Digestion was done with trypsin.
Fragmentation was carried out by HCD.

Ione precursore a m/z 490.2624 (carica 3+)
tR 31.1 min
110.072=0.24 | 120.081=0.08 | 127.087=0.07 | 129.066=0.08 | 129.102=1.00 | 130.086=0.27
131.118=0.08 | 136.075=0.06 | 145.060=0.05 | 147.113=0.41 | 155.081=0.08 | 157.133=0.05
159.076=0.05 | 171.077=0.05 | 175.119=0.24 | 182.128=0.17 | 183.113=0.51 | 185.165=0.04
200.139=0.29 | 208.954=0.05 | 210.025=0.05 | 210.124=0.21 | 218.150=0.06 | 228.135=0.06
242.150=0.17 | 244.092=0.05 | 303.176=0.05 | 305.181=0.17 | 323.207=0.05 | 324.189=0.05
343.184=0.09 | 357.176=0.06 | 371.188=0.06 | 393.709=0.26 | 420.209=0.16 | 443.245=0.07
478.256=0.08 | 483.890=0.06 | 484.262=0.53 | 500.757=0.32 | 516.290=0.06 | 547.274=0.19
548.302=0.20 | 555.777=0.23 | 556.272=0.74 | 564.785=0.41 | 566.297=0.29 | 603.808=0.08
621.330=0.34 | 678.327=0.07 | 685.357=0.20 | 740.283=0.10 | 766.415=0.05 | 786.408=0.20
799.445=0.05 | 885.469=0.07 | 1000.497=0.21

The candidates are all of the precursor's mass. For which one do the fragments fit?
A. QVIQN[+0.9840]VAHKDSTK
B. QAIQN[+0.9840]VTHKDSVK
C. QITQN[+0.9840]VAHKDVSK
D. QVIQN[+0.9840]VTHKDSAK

Selected: D, QVIQN[+0.9840]VTHKDSAK. b and y ions matched in the spectrum: 10 for A, 2 for B, 3 for C and 16 for D.

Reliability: firm, 98%
Peak identities: y1-H2O 129.10, y10-NH3²⁺ 556.27, parent-H2O³⁺ 484.26, y10²⁺ 564.79, y1 147.11, y11²⁺ 621.33, y9²⁺ 500.76, a2 200.14, b5-H2O 566.30, y1-NH3 130.09, y7²⁺ 393.71, imm. H 110.07, y10-H2O²⁺ 555.78, b2-H2O 210.12, y9 1000.50, y5 548.30, y6 685.36, y7 786.41, y3 305.18, int IQ 242.15, y4 420.21, y6²⁺ 343.18, y8²⁺ 443.25, y8 885.47, int IQN[+0.9840] 357.18, y2 218.15, b9-H2O²⁺ 516.29, b2 228.14, int SA 159.08, b3-H2O 323.21, b7-H2O 766.42, int QN[+0.9840] 244.09, b3-NH3 324.19